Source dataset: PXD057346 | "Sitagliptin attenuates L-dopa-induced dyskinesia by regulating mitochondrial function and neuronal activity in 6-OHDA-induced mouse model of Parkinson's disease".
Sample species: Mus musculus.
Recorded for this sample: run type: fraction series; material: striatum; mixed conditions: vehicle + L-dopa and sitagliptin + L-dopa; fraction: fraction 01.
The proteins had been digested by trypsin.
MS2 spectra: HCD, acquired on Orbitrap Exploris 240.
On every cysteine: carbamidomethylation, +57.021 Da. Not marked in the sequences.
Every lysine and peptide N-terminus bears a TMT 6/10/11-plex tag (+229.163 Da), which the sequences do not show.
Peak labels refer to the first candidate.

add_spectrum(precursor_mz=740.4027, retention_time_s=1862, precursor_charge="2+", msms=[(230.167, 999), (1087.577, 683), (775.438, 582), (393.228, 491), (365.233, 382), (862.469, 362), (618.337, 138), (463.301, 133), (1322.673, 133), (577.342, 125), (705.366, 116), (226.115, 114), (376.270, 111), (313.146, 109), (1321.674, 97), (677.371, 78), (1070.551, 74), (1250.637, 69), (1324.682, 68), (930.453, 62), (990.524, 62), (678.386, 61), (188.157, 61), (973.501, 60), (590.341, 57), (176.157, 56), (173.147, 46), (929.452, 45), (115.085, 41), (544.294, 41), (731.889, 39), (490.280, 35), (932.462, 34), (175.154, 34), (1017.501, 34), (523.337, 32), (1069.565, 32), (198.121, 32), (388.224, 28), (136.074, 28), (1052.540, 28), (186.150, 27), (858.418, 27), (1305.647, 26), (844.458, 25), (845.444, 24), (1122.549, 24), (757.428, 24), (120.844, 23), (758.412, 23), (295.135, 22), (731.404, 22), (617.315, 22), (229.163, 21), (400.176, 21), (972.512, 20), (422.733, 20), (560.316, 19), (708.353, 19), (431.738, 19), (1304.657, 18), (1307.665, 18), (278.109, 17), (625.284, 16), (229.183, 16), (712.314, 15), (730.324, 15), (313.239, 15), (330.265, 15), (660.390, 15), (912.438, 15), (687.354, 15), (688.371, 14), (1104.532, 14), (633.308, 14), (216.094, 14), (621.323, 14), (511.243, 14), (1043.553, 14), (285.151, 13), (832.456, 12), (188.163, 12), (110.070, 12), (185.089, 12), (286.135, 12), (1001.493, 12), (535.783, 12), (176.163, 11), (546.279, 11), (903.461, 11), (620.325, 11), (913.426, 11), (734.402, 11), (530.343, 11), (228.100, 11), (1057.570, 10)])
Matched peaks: cleaved tag = 230.167; y8 = 1087.577; y5 = 775.438; b1 = 393.228; a1 = 365.233; y6 = 862.469; b3 = 618.337; y2 = 463.301; y3 = 577.342; b4 = 705.366; int PQ = 226.115; y1 = 376.270; int PQS = 313.146; a4 = 677.371; y8-NH3 = 1070.551; y7 = 990.524; y4 = 678.386; y7-NH3 = 973.501; a3 = 590.341; y8^2 = 544.294; precursor-NH3^2 = 731.889; b2 = 490.280; b7 = 1017.501; y8-H2O = 1069.565; int PQ-CO = 198.121; y5^2 = 388.224; imm Y = 136.074; y6-H2O = 844.458; y6-NH3 = 845.444; y5-H2O = 757.428; y5-NH3 = 758.412; int PQS-H2O = 295.135; precursor-H2O^2 = 731.404; int SPTN = 400.176; y7-H2O = 972.512; y6-H2O^2 = 422.733; y3-NH3 = 560.316; y6^2 = 431.738; int PQSPTN = 625.284; b4-H2O = 687.354; b8 = 1104.532; int QS = 216.094; int PQSPT = 511.243; int SP = 185.089; int SPT = 286.135; y8-NH3^2 = 535.783; b6 = 903.461
Possible identities: {"YPQSPTNSK": 0.99}
Theoretical neutral mass: 1478.8135 Da | Precursor error: -15.3 ppm | Explained intensity: 80% | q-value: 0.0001